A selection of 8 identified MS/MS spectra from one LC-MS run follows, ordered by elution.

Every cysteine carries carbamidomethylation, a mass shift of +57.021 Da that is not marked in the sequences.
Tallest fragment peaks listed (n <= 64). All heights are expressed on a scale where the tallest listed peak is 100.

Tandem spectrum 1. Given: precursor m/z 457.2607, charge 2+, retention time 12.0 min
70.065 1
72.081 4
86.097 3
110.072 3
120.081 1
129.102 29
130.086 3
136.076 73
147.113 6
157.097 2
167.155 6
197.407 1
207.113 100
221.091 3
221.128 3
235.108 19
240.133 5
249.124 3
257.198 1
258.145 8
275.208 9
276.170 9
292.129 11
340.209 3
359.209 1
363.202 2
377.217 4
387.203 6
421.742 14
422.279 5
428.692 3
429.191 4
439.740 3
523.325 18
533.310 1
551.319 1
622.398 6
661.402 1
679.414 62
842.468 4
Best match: AYGVTFKK
Chance of being right: 0.99
Close rivals: none close
Chemical formula: C44H68N10O11
Share of listed intensity explained: 92%
Cleavages seen: 7 of 7
Protein's organism: Sordaria macrospora
Observed mass: 912.507 Da
Marked peaks: 72.08 immonium V, 120.08 immonium F, 129.10 y1-H2O, 130.09 y1-NH3, 136.08 immonium Y, 147.11 y1, 157.10 GV internal, 207.11 a2, 221.09 YG internal, 221.13 TF-CO internal, 235.11 b2, 240.13 GVT-H2O internal, 249.12 TF internal, 257.20 y2-H2O, 258.15 GVT internal, 275.21 y2, 276.17 FK internal, 292.13 b3, 340.21 y6++, 359.21 TFK-H2O internal, 377.22 TFK internal, 421.74 y7++, 422.28 y3, 523.33 y4, 622.40 y5, 661.40 y6-H2O, 679.41 y6, 842.47 y7

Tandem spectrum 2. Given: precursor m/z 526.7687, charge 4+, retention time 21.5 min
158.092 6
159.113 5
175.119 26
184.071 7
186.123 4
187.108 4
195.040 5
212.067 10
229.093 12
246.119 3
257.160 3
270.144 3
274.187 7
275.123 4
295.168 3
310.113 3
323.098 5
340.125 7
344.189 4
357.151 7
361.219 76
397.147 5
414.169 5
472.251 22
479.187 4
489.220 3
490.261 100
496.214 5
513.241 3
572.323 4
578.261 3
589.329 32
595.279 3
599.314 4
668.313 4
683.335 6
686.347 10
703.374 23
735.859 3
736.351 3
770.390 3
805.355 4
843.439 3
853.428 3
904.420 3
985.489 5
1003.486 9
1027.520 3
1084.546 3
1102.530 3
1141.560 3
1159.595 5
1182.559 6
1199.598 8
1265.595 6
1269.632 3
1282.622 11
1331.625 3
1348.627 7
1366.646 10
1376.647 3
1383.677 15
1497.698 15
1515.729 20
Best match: NNQGVVVHHVDTTNVESVR
Chance of being right: 0.99
Close rivals: none close
Chemical formula: C87H142N30O31
Share of listed intensity explained: 76%
Cleavages seen: 12 of 18
Protein's organism: Sordaria macrospora
Observed mass: 2103.046 Da
Marked peaks: 158.09 y1-NH3, 159.11 SV-CO internal, 175.12 y1, 187.11 SV internal, 212.07 b2-NH3, 229.09 b2, 257.16 y2-NH3, 274.19 y2, 275.12 HH internal, 295.17 y5++, 340.13 b3-NH3, 344.19 y3-NH3, 357.15 b3, 361.22 y3, 397.15 b4-NH3, 414.17 b4, 472.25 y4-H2O, 489.22 HHVD internal, 490.26 y4, 496.21 b5-NH3, 513.24 b5, 589.33 y5, 595.28 b6-NH3, 686.35 y6-NH3, 703.37 y6, 985.49 b9, 1102.53 y10-NH3, 1182.56 b11-NH3, 1199.60 b11, 1282.62 b12-H2O, 1376.65 y12-NH3, 1383.68 b13-H2O, 1515.73 b14

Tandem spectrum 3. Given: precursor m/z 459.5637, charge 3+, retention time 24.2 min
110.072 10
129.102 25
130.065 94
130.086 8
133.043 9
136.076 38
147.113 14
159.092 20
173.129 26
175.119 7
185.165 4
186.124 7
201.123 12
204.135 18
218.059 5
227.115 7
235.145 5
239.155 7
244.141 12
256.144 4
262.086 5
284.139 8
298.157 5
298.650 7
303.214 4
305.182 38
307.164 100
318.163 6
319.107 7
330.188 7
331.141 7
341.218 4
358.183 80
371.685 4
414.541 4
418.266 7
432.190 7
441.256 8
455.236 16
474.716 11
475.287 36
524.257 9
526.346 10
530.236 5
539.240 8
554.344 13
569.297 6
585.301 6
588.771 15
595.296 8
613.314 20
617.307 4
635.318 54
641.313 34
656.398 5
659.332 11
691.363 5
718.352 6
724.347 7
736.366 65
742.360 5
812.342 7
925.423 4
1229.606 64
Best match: SRNPWTCGLTGK
Chance of being right: 0.99
Close rivals: none close
Chemical formula: C58H93N19O18S
Share of listed intensity explained: 51%
Cleavages seen: 10 of 11
Protein's organism: Sordaria macrospora
Observed mass: 1375.669 Da
Marked peaks: 129.10 y1-H2O, 130.09 y1-NH3, 133.04 immonium C(cam), 147.11 y1, 159.09 immonium W, 186.12 y2-H2O, 201.12 y4-NH3++, 204.14 y2, 218.06 CG internal, 227.12 b2-NH3, 244.14 b2, 256.14 PW-CO internal, 262.09 TC internal, 284.14 PW internal, 305.18 y3, 318.16 y6++, 319.11 TCG internal, 330.19 a3, 331.14 CGL internal, 358.18 b3, 371.69 b6++, 418.27 y4, 432.19 TCGL internal, 455.24 b4, 475.29 y5, 617.31 y6-H2O, 635.32 y6, 641.31 b5, 718.35 y7-H2O, 724.35 b6-H2O, 736.37 y7, 742.36 b6

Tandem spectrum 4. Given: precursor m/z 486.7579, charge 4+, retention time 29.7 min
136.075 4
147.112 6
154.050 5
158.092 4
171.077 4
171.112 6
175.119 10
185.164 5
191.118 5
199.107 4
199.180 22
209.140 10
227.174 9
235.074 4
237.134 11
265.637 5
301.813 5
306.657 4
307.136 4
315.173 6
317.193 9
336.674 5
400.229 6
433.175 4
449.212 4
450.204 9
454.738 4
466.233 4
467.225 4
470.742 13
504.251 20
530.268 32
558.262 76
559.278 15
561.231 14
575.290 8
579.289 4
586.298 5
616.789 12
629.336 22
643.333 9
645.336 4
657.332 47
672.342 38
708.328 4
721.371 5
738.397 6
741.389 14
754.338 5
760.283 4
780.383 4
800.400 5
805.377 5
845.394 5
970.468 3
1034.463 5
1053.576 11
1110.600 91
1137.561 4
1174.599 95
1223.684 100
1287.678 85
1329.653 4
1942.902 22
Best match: TRDNAVLGGVRPESLM(+15.99)GR
Chance of being right: 0.90
Close rivals: none close
Chemical formula: C79H138N28O27S
Share of listed intensity explained: 61%
Cleavages seen: 7 of 17
Protein's organism: Sordaria macrospora
Observed mass: 1943.002 Da
Marked peaks: 158.09 y1-NH3, 175.12 y1, 530.27 a5, 558.26 b5, 579.29 y5, 629.34 a6, 657.33 b6, 708.33 y6, 741.39 y7-CH4SO, 805.38 y7, 1053.58 y10-CH4SO, 1110.60 y11-CH4SO, 1174.60 y11, 1223.68 y12-CH4SO, 1287.68 y12

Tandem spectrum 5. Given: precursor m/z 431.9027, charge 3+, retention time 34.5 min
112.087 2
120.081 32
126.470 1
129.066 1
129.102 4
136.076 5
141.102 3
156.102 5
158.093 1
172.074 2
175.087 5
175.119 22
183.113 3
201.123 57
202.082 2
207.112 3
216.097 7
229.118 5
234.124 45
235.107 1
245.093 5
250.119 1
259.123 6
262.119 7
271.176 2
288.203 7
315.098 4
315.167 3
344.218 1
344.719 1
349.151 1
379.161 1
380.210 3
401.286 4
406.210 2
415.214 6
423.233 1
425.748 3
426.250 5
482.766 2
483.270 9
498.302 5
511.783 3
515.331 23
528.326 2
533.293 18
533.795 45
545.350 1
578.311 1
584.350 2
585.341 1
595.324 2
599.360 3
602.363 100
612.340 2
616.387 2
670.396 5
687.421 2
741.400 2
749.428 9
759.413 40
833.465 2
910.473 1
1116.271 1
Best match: DITNYAATIRR
Chance of being right: 0.98
Close rivals: none close
Chemical formula: C55H92N18O18
Share of listed intensity explained: 24%
Cleavages seen: 7 of 10
Protein's organism: Sordaria macrospora
Observed mass: 1292.686 Da
Marked peaks: 112.09 immonium R-NH3, 136.08 immonium Y, 158.09 y1-NH3, 175.12 y1, 201.12 a2, 229.12 b2, 344.22 y6++, 379.16 TNY internal, 425.75 y7++, 482.77 y8++, 528.33 y4-NH3, 533.29 y9++, 545.35 y4, 599.36 y5-NH3, 616.39 y5, 670.40 y6-NH3, 687.42 y6, 833.47 y7-NH3
Probable second peptide in the scan: NFSNILR, charge 2, m/z 432.24; its peaks: 262.12 b2, 288.20 y2, 349.15 b3, 401.29 y3, 515.33 y4, 602.36 y5, 749.43 y6

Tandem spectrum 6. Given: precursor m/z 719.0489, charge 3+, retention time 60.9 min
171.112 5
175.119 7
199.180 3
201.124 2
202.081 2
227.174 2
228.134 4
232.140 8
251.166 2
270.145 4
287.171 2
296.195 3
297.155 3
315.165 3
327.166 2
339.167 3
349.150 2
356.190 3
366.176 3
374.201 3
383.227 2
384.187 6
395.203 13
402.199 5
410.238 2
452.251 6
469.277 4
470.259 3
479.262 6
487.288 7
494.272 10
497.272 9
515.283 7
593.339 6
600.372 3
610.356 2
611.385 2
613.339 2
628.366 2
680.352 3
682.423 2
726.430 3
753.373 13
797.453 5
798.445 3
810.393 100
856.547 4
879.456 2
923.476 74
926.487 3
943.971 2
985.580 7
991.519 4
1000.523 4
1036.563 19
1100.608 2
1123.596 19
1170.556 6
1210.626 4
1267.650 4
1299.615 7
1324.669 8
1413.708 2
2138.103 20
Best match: RIEVIADEEDEIIEAVRR
Chance of being right: 0.90
Close rivals: none close
Chemical formula: C91H155N27O33
Share of listed intensity explained: 11%
Cleavages seen: 9 of 17
Protein's organism: Sordaria macrospora
Observed mass: 2154.125 Da
Marked peaks: 175.12 y1, 251.17 y4++, 611.39 b5, 613.34 y5-NH3, 682.42 b6, 726.43 y6-NH3, 797.45 b7, 856.55 y7, 926.49 b8, 985.58 y8, 991.52 y17-NH3++, 1100.61 y9, 1170.56 b10, 1299.62 b11
Probable second peptide in the scan: LGGSSLLGCVVYGR, charge 2, m/z 719.38; its peaks: 171.11 b2, 228.13 b3, 232.14 y2, 315.17 b4, 395.20 y3, 402.20 b5, 494.27 y4, 515.28 b6, 593.34 y5, 628.37 b7, 753.37 y6, 810.39 y7, 923.48 y8, 1036.56 y9, 1123.60 y10, 1210.63 y11, 1267.65 y12, 1324.67 y13

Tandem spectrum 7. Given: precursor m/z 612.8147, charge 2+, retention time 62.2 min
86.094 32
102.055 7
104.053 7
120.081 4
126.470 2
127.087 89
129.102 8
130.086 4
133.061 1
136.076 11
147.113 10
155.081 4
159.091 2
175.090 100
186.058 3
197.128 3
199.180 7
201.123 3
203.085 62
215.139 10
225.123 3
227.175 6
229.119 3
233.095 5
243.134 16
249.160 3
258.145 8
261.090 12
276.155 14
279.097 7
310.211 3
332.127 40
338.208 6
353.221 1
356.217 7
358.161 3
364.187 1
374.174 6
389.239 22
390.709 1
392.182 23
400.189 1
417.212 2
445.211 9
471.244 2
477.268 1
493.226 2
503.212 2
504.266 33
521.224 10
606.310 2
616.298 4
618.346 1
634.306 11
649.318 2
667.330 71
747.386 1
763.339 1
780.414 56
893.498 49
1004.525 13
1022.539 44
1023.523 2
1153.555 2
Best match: AMELIYDLEK
Chance of being right: 0.99
Close rivals: none close
Chemical formula: C55H89N11O18S
Share of listed intensity explained: 83%
Cleavages seen: 8 of 9
Protein's organism: Sordaria macrospora
Observed mass: 1223.615 Da
Marked peaks: 86.09 immonium L/I, 102.06 immonium E, 104.05 immonium M, 129.10 y1-H2O, 130.09 y1-NH3, 136.08 immonium Y, 147.11 y1, 175.09 a2, 199.18 LI-CO internal, 201.12 DL-CO internal, 203.09 b2, 215.14 EL-CO internal, 225.12 EL-H2O internal, 227.18 LI internal, 229.12 DL internal, 233.10 ME-CO internal, 243.13 EL internal, 258.15 y2-H2O, 261.09 ME internal, 276.16 y2, 279.10 YD internal, 332.13 b3, 338.21 ELI-H2O internal, 356.22 ELI internal, 358.16 DLE internal, 374.17 MEL internal, 389.24 y3, 390.71 y6++, 392.18 IYD internal, 445.21 b4, 504.27 y4, 521.22 YDLE internal, 649.32 y5-H2O, 667.33 y5, 780.41 y6, 893.50 y7, 1004.53 y8-H2O, 1022.54 y8

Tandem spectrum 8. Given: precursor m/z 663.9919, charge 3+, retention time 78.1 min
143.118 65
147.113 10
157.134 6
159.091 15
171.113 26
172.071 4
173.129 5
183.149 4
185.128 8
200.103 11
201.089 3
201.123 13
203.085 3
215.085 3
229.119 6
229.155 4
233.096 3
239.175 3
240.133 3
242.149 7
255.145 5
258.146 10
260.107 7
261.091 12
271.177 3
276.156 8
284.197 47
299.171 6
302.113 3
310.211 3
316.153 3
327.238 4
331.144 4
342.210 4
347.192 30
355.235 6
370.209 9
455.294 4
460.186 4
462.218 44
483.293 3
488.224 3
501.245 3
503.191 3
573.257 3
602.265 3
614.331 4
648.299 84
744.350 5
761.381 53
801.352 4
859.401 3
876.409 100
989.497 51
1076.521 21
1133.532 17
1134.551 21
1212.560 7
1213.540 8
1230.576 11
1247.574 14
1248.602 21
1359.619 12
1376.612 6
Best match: GIIAGAMENGSLDLWDAEK
Chance of being right: 0.99
Close rivals: none close
Chemical formula: C86H136N22O30S
Share of listed intensity explained: 86%
Cleavages seen: 16 of 18
Protein's organism: Sordaria macrospora
Observed mass: 1988.954 Da
Marked peaks: 143.12 a2, 147.11 y1, 157.13 IA-CO internal, 159.09 immonium W, 171.11 b2, 172.07 NG internal, 173.13 SL-CO internal, 185.13 IA internal, 200.10 AGA internal, 201.09 AE internal, 201.12 SL internal, 203.09 AM internal, 229.12 LD internal, 233.10 ME-CO internal, 242.15 IAG internal, 258.15 y2-H2O, 260.11 GAM internal, 261.09 ME internal, 276.16 y2, 284.20 b3, 302.11 WD internal, 327.24 a4, 331.14 AGAM internal, 347.19 y3, 355.24 b4, 455.29 a6, 462.22 y4, 483.29 b6, 614.33 b7, 648.30 y5, 744.35 y6-NH3, 761.38 y6, 876.41 y7, 989.50 y8, 1076.52 y9, 1133.53 y10, 1212.56 b13-NH3, 1230.58 y11-NH3, 1247.57 y11, 1359.62 y12-NH3, 1376.61 y12

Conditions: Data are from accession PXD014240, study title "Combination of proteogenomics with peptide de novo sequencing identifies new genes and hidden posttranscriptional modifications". Taxon: Sordaria macrospora. Experimental condition: strain: R19027 (wild type); genotype: wild type; genome: PRJNA391581; material: mycelium; time: 7 days; medium: BMM liquid medium; method: trypsin digestion, pH 8. Peptides were generated by digestion with trypsin.